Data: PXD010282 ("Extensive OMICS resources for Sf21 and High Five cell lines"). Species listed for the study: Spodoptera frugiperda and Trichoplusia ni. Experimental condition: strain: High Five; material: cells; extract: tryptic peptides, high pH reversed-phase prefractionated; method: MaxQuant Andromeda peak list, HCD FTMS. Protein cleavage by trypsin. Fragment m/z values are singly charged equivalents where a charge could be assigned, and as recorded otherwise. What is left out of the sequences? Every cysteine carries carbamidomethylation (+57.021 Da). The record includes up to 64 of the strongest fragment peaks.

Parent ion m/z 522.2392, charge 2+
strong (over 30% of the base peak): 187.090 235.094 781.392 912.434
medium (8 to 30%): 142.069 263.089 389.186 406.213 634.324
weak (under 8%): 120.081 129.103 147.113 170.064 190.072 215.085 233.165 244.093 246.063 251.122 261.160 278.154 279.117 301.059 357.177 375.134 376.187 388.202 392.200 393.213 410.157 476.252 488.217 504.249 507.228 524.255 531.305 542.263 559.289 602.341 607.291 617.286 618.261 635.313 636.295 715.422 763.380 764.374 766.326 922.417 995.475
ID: MMFLDQMK
Confidence: 0.99
Elemental formula: C45H74N10O12S3
Error: -1.1 ppm
Explained intensity: 77%
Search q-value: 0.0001
Matched peaks:
120.08 → immonium F
129.10 → y1-H2O
147.11 → y1
233.17 → int(FL-CO)
235.09 → a2
244.09 → int(DQ)
251.12 → int(MF-CO)
261.16 → int(FL)
263.09 → b2
278.15 → y2
279.12 → int(MF)
357.18 → int(LDQ)
375.13 → int(DQM)
376.19 → int(FLD)
388.20 → y3-H2O
389.19 → y3-NH3
392.20 → int(MFL)
406.21 → y3
410.16 → b3
488.22 → int(LDQM)
504.25 → int(FLDQ)
507.23 → int(MFLD)
634.32 → y5
763.38 → y6-H2O
766.33 → b6
781.39 → y6
912.43 → y7